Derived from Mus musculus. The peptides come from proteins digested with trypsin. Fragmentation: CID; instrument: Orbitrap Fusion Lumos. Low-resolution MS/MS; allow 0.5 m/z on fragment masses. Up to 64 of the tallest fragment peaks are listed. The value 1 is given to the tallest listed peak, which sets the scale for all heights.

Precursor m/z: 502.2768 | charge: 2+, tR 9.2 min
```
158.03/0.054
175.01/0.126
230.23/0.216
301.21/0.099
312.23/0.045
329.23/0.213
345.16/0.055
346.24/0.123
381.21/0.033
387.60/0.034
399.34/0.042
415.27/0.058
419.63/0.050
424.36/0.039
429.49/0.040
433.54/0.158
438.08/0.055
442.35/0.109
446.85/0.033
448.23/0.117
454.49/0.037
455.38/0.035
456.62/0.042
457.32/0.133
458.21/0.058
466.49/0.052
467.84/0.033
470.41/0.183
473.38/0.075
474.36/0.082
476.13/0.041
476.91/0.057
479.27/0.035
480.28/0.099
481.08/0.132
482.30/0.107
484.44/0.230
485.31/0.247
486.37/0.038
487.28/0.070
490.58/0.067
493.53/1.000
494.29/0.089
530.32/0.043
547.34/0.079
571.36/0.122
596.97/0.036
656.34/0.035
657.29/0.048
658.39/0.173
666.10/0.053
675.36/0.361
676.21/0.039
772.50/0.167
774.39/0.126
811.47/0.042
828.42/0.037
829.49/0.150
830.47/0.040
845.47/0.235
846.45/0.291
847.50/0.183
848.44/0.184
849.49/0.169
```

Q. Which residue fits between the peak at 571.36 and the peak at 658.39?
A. Gap of 87.03 observed, consistent with residue mass 87.03 for serine (S).

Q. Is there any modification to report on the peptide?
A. Yes. To report: a TMT 6/10/11-plex tag on the N-terminus.

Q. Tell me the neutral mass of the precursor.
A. Take the m/z, subtract 1.00728, multiply what remains by 2, and you get 1002.539 Da.

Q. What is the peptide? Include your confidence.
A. (+229.16)-VQNSNGR
Assignment confidence: 99%

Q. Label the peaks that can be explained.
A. 158.03 y1-NH3, 175.01 y1, 301.21 a1, 329.23 b1, 346.24 y3, 415.27 y4-H2O, 457.32 b2, 493.53 parent-H2O++, 530.32 y5-NH3, 547.34 y5, 571.36 b3, 657.29 y6-H2O, 658.39 b4, 675.36 y6, 676.21 y6 isotope, 772.50 b5, 811.47 b6-H2O, 829.49 b6, 830.47 b6 isotope